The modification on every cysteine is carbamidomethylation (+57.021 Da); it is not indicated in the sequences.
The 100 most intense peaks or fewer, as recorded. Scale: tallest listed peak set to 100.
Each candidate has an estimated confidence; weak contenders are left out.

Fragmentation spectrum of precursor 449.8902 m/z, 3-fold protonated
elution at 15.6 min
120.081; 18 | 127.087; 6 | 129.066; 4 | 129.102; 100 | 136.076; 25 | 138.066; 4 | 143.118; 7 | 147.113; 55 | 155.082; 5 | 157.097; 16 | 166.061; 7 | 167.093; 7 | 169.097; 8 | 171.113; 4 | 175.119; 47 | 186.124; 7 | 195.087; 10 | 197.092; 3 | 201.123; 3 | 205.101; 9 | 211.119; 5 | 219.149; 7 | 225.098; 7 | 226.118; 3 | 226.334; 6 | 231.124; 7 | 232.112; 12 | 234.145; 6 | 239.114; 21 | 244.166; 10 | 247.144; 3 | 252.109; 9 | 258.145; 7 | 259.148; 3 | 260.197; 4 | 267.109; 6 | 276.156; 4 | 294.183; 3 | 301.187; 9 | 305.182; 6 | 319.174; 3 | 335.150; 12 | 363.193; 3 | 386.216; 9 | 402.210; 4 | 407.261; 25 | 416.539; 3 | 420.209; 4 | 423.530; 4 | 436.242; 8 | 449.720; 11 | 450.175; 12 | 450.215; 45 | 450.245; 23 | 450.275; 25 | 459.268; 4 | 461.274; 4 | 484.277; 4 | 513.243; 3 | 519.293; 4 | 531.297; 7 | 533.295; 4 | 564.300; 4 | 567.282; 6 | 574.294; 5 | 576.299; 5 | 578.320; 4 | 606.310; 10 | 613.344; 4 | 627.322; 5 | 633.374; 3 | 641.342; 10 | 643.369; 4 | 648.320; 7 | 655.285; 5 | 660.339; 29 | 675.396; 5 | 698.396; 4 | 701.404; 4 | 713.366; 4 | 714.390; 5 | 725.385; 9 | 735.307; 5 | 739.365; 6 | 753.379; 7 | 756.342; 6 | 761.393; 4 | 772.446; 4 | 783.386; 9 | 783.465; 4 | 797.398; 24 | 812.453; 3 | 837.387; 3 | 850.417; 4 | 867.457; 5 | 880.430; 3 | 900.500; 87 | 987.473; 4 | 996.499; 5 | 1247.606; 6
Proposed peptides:
1. TMKHTTDLDASK [90%]
Modified residues: none | Formula: C55H94N16O21S | Calculated mass: 1346.6500 Da | Matched intensity: 20% | Bonds covered: 8 of 11 | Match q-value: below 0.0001 | Organism: Rattus norvegicus | Measured neutral mass: 1346.649 Da | Order taken from the database: T1-K3
Annotated peaks: 147.113 is y1 | 234.145 is y2 | 305.182 is y3 | 420.209 is y4 | 533.295 is y5 | 648.320 is y6 | 850.417 is y8 | 987.473 is y9 | 129.102 is y1-H2O | 258.145 is y5-H2O^2+ | 513.243 is b9-H2O^2+ | 205.101 is a2

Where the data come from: Sample: Rattus norvegicus. The study asks how androgen deprivation by orchiectomy changes the visual cortex proteome of male Brown Norway rats. It also tests whether brain-targeted estradiol delivery from DHED prodrug eye drops reverses these changes. The discovery comparison is intact (naive) versus orchiectomized rats, n=5 each; a second set compares orchiectomized rats given DHED or vehicle eye drops for 21 days. Recorded for this sample: strain: Brown Norway; material: visual cortex; treatment: orchiectomy. Proteins were cut into peptides with trypsin. MS/MS acquired on Orbitrap Exploris 480.